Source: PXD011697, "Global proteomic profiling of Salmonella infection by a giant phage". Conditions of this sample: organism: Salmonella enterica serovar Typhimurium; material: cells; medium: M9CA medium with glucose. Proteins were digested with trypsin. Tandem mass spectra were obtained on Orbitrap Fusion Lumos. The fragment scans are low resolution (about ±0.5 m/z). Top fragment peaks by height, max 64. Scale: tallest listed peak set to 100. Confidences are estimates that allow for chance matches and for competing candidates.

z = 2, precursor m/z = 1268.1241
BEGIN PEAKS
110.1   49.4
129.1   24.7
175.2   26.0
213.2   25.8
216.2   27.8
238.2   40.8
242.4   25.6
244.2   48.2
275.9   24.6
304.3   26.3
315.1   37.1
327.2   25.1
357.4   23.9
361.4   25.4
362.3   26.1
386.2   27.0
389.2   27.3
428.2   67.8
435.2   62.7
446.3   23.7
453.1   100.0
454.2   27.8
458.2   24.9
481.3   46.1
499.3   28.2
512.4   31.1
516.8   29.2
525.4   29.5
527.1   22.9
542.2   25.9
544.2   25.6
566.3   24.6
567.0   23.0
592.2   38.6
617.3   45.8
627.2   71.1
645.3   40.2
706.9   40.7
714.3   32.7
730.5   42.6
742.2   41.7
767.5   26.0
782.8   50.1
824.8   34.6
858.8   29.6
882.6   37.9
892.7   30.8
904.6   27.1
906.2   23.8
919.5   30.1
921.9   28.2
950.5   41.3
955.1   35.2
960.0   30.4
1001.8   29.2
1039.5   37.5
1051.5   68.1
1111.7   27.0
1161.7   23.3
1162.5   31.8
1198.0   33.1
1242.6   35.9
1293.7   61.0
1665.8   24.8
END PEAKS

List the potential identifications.
(pyro)-QTASQQPYQDLLQTPAHTSAAAPK
Certainty: near certain, 99%

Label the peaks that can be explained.
b6	627.2
y11	1051.5
immonium H	110.1
y2	244.2
y10	950.5
y7	645.3
y3	315.1
y18^2+	955.1
y16^2+	824.8
y22^2+ or y12-NH3	1162.5
b5	499.3
y4	386.2
b2	213.2
y6	544.2
b15-NH3	1665.8
y1-H2O	129.1

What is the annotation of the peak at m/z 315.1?
m/z 315.1 is due to y3, that is, the last 3 residues (APK), charge 1+.

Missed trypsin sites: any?
None were missed.

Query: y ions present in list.
y2, y3, y4, y6, y7, y10, y11, y16 and y18.

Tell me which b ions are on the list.
b2, b5 and b6.